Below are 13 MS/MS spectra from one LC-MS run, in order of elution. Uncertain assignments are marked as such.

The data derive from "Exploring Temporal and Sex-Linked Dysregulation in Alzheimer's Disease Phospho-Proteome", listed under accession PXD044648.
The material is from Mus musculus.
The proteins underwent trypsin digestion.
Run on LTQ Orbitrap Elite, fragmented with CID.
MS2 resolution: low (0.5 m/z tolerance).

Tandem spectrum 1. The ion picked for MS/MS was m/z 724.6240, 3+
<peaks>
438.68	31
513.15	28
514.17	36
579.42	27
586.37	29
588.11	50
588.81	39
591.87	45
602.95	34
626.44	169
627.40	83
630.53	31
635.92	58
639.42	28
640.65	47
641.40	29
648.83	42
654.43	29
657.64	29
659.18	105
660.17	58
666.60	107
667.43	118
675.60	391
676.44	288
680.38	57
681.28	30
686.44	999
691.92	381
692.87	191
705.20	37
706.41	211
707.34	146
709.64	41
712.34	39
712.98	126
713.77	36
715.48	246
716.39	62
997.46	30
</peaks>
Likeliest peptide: SRSEPSADS[+79.9663]PDSPSSC[+57.0215]SPNK (45%) or SRSEPSADSPDS[+79.9663]PSSC[+57.0215]SPNK (5%)
The peaks do not settle the modification site.
Neutral mass: 2170.850 Da
Peak identities (top candidate): 715.48 is b7 | 997.46 is b9 | 680.38 is y13-98^2 | 626.44 is b6-18 | 627.40 is b6-18 isotope | 716.39 is b7 isotope

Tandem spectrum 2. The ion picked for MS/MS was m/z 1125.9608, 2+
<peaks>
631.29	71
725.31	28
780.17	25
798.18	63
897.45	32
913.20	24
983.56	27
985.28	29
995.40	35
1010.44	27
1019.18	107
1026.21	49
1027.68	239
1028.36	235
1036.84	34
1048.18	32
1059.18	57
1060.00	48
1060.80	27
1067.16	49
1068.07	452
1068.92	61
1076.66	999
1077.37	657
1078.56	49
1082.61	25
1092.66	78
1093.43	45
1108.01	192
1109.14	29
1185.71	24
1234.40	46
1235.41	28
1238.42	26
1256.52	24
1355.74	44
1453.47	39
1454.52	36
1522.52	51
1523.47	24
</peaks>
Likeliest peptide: unknown
Neutral mass: 2249.907 Da

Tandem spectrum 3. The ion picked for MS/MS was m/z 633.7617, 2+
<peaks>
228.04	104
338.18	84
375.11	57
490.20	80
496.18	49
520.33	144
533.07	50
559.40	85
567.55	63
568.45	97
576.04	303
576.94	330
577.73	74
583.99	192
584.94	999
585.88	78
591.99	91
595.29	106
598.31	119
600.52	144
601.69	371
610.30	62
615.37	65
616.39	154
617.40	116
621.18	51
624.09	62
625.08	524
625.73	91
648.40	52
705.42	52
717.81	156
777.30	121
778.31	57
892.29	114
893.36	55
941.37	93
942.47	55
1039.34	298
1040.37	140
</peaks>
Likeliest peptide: INFDS[+79.9663]NSAYR (95%)
Source protein: Succinate--CoA ligase [ADP-forming] subunit beta, mitochondrial (Sucla2, Q9Z2I9) | Neutral mass: 1265.509 Da
Peak identities: 338.18 is y2 | 496.18 is y4 | 610.30 is y5 | 777.30 is y6 | 892.29 is y7 | 1039.34 is y8 | 520.33 is y8^2 | 576.94 is y9^2 | 228.04 is b2 | 375.11 is b3 | 490.20 is b4 | 941.37 is y8-98 | 584.94 is precursor-98^2 | 625.08 is precursor-18^2 | 625.73 is precursor-17^2 | 778.31 is y6 isotope | 893.36 is y7 isotope | 942.47 is y8-98 isotope | 1040.37 is y8 isotope

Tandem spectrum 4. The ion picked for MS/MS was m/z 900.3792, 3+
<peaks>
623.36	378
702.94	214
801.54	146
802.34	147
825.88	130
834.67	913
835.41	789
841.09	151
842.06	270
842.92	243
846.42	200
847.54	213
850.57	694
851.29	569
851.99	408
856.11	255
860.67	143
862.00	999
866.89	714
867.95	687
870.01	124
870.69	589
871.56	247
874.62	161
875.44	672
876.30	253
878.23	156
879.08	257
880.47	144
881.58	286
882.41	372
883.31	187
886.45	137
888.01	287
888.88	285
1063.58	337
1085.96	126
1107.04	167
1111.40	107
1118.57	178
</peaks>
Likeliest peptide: QETQS[+79.9663]PTM[+15.9949]SPLASPPSS[+79.9663]PPHYQR (30%) or QETQSPTM[+15.9949]SPLAS[+79.9663]PPSS[+79.9663]PPHYQR (20%) or QETQSPTM[+15.9949]S[+79.9663]PLASPPSS[+79.9663]PPHYQR (15%) or QETQS[+79.9663]PTM[+15.9949]SPLASPPS[+79.9663]SPPHYQR (5%)
The peaks do not settle the modification site.
Neutral mass: 2698.116 Da
Peak identities (top candidate): 623.36 is y10^2 | 851.29 is y15^2 | 1107.04 is y19^2 | 875.44 is y16-98^2

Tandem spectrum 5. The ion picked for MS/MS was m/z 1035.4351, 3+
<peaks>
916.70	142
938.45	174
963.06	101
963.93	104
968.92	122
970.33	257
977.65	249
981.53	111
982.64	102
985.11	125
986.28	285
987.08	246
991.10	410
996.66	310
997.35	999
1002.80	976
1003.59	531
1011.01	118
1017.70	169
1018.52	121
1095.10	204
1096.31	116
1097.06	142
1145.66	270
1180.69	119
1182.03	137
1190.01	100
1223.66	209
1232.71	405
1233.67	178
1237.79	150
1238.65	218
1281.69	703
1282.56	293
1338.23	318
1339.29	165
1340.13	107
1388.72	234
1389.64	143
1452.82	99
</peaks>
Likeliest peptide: AEGATLSNATGAVES[+79.9663]TSQAGDRGS[+79.9663]VSSYDR (10%) or AEGATLSNATGAVESTS[+79.9663]QAGDRGS[+79.9663]VSSYDR (10%) or AEGATLSNATGAVES[+79.9663]TSQAGDRGSVS[+79.9663]SYDR (5%) or AEGATLSNATGAVESTSQAGDRGS[+79.9663]VS[+79.9663]SYDR (5%)
The peaks do not settle the modification site.
Neutral mass: 3103.283 Da
Peak identities (top candidate): 981.53 is y17^2 | 1095.10 is y20^2 | 1145.66 is y21^2 | 1281.69 is y24^2 | 1338.23 is y25^2 | 1388.72 is y26^2 | 1452.82 is y28^2 | 1190.01 is b24^2 | 1232.71 is y24-98^2 | 991.10 is b21-18^2 | 1002.80 is precursor-98^3

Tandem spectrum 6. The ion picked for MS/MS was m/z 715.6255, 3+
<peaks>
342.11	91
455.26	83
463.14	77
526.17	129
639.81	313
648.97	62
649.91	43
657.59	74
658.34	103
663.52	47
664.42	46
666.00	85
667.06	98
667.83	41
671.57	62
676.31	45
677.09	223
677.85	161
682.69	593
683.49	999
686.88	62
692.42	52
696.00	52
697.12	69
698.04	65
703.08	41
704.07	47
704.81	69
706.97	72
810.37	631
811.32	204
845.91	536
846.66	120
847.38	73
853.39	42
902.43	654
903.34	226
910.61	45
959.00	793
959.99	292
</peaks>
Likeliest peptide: DIILAPESC[+57.0215]EGS[+79.9663]PSSAHS[+79.9663]K (20%) or DIILAPESC[+57.0215]EGS[+79.9663]PSS[+79.9663]AHSK (20%) or DIILAPESC[+57.0215]EGS[+79.9663]PS[+79.9663]SAHSK (15%) or DIILAPES[+79.9663]C[+57.0215]EGS[+79.9663]PSSAHSK (10%)
The peaks do not settle the modification site.
Neutral mass: 2143.855 Da
Peak identities (top candidate): 696.00 is y6 | 697.12 is y12^2 | 810.37 is y14^2 | 845.91 is y15^2 | 902.43 is y16^2 | 959.00 is y17^2 | 639.81 is y17^3 | 342.11 is b3 | 455.26 is b4 | 526.17 is b5 | 853.39 is y16-98^2 | 676.31 is b13-98^2 | 677.09 is b12^2 or y18^3 | 682.69 is precursor-98^3

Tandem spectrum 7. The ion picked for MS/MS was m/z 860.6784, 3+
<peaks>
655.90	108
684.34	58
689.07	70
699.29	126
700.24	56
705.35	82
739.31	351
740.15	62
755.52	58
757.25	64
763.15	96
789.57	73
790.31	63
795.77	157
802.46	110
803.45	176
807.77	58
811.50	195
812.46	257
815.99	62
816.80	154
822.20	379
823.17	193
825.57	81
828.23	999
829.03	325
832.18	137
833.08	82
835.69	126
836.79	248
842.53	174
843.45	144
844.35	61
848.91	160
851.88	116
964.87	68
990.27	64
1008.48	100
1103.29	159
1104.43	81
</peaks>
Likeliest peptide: QSYGESPQLLS[+79.9663]PT[+79.9663]PTEGDQDDR (65%) or QSYGESPQLLS[+79.9663]PTPT[+79.9663]EGDQDDR (15%)
The peaks do not settle the modification site.
Neutral mass: 2579.013 Da
Peak identities (top candidate): 705.35 is y6 | 655.90 is y11^2 | 739.31 is y12^2 | 795.77 is y13^2 | 964.87 is y16^2 | 1008.48 is y17^2 | 990.27 is b9 | 684.34 is b12^2 | 803.45 is y14-98^2 | 828.23 is precursor-98^3

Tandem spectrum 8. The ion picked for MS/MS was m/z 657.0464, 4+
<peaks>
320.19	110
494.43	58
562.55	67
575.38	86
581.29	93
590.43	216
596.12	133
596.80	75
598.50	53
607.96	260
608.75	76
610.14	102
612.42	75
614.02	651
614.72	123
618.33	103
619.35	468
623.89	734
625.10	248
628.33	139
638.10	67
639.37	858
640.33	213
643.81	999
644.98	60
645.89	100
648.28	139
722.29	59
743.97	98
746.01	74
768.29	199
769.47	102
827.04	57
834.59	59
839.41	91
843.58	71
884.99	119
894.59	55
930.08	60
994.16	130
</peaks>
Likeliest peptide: ETAAAHQASSS[+79.9663]PPIDAATAEPYGFR (50%) or ETAAAHQAS[+79.9663]SSPPIDAATAEPYGFR (15%) or ETAAAHQASS[+79.9663]SPPIDAATAEPYGFR (15%) or ETAAAHQASSSPPIDAAT[+79.9663]AEPYGFR (5%)
The peaks do not settle the modification site.
Source protein: Microtubule-associated protein 1B (Map1b, P14873) | Neutral mass: 2624.156 Da
Peak identities (top candidate): 639.37 is y5 | 320.19 is y5^2 | 768.29 is y6 | 839.41 is y7 | 581.29 is b6 | 610.14 is b12^2 | 843.58 is b17^2 | 994.16 is b20^2 | 743.97 is y14-18^2 | 834.59 is b17-18^2 | 884.99 is b18-18^2 | 640.33 is y5 isotope | 769.47 is y6 isotope

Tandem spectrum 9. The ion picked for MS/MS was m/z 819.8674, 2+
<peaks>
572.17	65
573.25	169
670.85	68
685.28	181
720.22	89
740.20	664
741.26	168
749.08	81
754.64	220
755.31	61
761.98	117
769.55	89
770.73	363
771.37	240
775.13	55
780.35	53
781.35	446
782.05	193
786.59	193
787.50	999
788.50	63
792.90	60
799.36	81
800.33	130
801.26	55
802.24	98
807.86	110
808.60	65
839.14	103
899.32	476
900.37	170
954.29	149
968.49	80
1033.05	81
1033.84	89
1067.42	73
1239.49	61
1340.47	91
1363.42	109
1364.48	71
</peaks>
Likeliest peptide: KM[+15.9949]ES[+79.9663]IDEYIMRK (90%)
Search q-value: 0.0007 | Source protein: Nucleolar and spindle-associated protein 1 (Nusap1, Q9ERH4) | Neutral mass: 1637.720 Da
Peak identities: 839.14 is y6 | 954.29 is y7 | 1067.42 is y8 | 1363.42 is y10 | 572.17 is b4 | 685.28 is b5 | 800.33 is b6 | 782.05 is b6-18 | 770.73 is precursor-98^2 | 801.26 is b6 isotope | 1364.48 is y10 isotope

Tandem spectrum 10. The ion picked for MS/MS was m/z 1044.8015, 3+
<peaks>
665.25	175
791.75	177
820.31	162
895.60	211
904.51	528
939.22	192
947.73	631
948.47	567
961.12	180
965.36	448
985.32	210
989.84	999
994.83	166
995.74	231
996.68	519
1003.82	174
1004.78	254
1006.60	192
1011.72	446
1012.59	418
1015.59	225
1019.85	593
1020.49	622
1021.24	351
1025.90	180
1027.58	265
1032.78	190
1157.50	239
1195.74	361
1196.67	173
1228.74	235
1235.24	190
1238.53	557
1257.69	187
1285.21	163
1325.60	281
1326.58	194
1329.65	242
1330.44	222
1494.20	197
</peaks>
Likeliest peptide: QVVEYYASQGISPGAPRPST[+79.9663]PAMTPSPS[+79.9663]P (25%) or QVVEYYASQGISPGAPRPST[+79.9663]PAMTPS[+79.9663]PSP (20%) or QVVEYYASQGISPGAPRPS[+79.9663]TPAMTPSPS[+79.9663]P (15%) or QVVEYYASQGISPGAPRPS[+79.9663]TPAMTPS[+79.9663]PSP (15%)
The peaks do not settle the modification site.
Neutral mass: 3131.383 Da
Peak identities (top candidate): 665.25 is y6 | 1329.65 is y12 | 791.75 is y14^2 | 904.51 is y17^2 | 947.73 is y18^2 | 1004.78 is y19^2 | 1032.78 is y20^2 | 1257.69 is y24^2 | 1238.53 is b11 | 1325.60 is b12 | 994.83 is b19^2 | 1285.21 is b24^2 | 1011.72 is precursor-98^3 | 1326.58 is b12 isotope

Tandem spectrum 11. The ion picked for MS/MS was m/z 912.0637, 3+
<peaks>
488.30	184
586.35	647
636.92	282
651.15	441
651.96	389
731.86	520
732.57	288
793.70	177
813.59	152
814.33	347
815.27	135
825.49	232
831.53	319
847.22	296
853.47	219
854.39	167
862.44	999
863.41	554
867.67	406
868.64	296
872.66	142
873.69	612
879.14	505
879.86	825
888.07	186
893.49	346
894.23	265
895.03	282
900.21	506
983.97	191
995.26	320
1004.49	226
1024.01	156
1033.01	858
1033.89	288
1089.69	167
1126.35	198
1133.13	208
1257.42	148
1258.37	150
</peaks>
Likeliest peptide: ELLNSLGGESS[+79.9663]GGT[+79.9663]TPVGSFHTEAAR (20%) or ELLNSLGGESS[+79.9663]GGTT[+79.9663]PVGSFHTEAAR (20%) or ELLNSLGGES[+79.9663]S[+79.9663]GGTTPVGSFHTEAAR (20%) or ELLNSLGGES[+79.9663]SGGTT[+79.9663]PVGSFHTEAAR (10%)
The peaks do not settle the modification site.
Neutral mass: 2733.169 Da
Peak identities (top candidate): 488.30 is y9^2 | 586.35 is y11^2 | 636.92 is y12^2 | 867.67 is y16^2 | 651.15 is y18^3 | 1004.49 is y19^2 | 1033.01 is y20^2 | 1089.69 is y21^2 | 1133.13 is y22^2 | 793.70 is y23^3 | 731.86 is b14^2 | 862.44 is y17-98^2 | 983.97 is y20-98^2 | 1024.01 is y20-18^2 | 879.86 is precursor-98^3

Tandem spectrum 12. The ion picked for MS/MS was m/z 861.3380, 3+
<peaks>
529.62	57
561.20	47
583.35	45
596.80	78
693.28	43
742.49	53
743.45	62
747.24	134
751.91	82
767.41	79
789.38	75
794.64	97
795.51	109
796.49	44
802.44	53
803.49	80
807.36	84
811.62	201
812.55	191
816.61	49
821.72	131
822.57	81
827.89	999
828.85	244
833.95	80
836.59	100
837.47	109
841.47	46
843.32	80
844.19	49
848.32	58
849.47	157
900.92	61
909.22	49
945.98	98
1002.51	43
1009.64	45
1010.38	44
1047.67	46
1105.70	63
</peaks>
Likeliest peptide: GDEDFQSDSDS[+79.9663]FNPTLWEEQR (35%) or GDEDFQS[+79.9663]DSDSFNPTLWEEQR (25%) or GDEDFQSDS[+79.9663]DSFNPTLWEEQR (25%)
The peaks do not settle the modification site.
Source protein: Leucine-rich repeat-containing protein 7 (Lrrc7, Q80TE7) | Neutral mass: 2580.992 Da
Peak identities (top candidate): 561.20 is y4 | 747.24 is y5 | 945.98 is y15^2 | 811.62 is b14^2 | 843.32 is y6-17 | 583.35 is b11-98^2 | 844.19 is y6-17 isotope

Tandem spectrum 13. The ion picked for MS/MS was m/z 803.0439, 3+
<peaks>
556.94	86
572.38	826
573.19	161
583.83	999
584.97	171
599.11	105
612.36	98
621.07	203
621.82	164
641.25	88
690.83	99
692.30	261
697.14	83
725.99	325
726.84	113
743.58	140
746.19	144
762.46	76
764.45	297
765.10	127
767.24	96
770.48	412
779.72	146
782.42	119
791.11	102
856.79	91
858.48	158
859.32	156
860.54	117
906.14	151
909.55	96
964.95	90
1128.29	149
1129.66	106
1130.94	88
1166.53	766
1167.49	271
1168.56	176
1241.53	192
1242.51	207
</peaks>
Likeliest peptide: S[+79.9663]PPYTAFLGNLPYDVTEDSIK (80%) or SPPYT[+79.9663]AFLGNLPYDVTEDSIK (10%)
The peaks do not settle the modification site.
Source protein: Eukaryotic translation initiation factor 4B (Eif4b, Q8BGD9) | Neutral mass: 2406.110 Da
Peak identities (top candidate): 692.30 is y6 | 1166.53 is y10 | 583.83 is y10^2 | 725.99 is y13^2 | 782.42 is y14^2 | 697.14 is b6 | 1241.53 is b11 | 858.48 is b15^2 | 1130.94 is b20^2 | 572.38 is b11-98^2 | 612.36 is b11-18^2 | 621.07 is b12-98^2 or b11^2 | 770.48 is precursor-98^3 | 1167.49 is y10 isotope